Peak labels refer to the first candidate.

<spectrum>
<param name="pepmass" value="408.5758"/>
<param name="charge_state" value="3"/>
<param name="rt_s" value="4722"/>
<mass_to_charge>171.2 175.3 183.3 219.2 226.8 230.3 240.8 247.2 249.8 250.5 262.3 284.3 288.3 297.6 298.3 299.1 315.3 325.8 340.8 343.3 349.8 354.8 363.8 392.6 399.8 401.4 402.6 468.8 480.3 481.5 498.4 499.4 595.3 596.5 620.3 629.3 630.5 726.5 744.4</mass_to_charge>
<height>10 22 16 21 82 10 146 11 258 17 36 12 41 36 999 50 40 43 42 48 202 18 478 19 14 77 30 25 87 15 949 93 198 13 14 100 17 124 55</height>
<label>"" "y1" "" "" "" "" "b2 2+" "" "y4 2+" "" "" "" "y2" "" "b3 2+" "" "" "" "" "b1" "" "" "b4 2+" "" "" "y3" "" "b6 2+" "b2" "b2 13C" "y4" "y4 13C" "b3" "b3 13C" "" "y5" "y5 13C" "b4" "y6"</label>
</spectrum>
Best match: [+229.1629]-LHDMPLIR (prob. 99%)
Theoretical neutral mass: 1222.7059 Da; Error: -0.3 ppm; Intensity explained: 84%; Bonds covered: 7 of 7; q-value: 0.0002; From protein: 26S proteasome non-ATPase regulatory subunit 2 (PAPYR_8540, A0ABQ8UAF9); Species: Paratrimastix pyriformis; Neutral mass: 1222.706 Da; Stretches of unproven order: none

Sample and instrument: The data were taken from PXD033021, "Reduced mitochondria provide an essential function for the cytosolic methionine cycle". The sample was sourced from Paratrimastix pyriformis. Protein digestion was performed with trypsin. Acquisition details: instrument Orbitrap Fusion, fragmentation CID. Fragment tolerance: 0.5 m/z.